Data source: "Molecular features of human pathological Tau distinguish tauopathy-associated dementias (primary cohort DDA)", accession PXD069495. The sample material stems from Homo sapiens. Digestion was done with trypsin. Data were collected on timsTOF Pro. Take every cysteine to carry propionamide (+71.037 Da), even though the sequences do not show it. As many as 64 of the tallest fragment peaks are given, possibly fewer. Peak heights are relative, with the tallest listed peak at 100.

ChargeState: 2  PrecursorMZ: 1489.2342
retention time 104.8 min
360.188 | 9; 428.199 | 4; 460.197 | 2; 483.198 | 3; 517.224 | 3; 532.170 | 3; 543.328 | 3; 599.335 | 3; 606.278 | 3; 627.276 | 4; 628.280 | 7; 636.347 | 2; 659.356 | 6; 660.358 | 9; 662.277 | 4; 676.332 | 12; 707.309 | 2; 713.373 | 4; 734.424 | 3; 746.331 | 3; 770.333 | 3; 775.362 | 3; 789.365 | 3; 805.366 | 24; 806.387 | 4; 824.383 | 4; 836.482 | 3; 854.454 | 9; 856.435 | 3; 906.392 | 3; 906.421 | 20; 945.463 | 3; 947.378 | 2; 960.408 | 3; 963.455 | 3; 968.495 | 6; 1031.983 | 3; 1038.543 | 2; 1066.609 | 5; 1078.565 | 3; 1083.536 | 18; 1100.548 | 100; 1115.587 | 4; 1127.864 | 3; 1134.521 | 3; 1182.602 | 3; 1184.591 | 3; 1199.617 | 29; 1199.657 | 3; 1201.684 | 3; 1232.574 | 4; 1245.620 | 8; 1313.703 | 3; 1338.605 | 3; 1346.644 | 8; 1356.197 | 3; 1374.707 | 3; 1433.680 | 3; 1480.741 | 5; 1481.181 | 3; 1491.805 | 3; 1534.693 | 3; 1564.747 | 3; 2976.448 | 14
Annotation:
* 360.188 = y3+
* 659.356 = y5+
* 1100.548 = y9+
* 1199.617 = y10+
* 676.332 = b6+
* 805.366 = b7+
* 906.421 = b8+
* 1245.620 = b11+
* 1346.644 = b12+
* 1433.680 = b13+
* 1083.536 = y9-NH3+
* 1182.602 = y10-NH3+
* 1480.741 = parent-NH3++
* 460.197 = int SWW
* 599.335 = int WWIL
Hits:
1) SNVDFLETPELTSTMLVPASWWILNN: good
Molecular formula: C136H205N31O42S
Matched intensity: 58%
Backbone bonds with an ion: 10 of 25
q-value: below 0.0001
Protein match: N-terminal EF-hand calcium-binding protein 1 (NECAB1, Q8N987)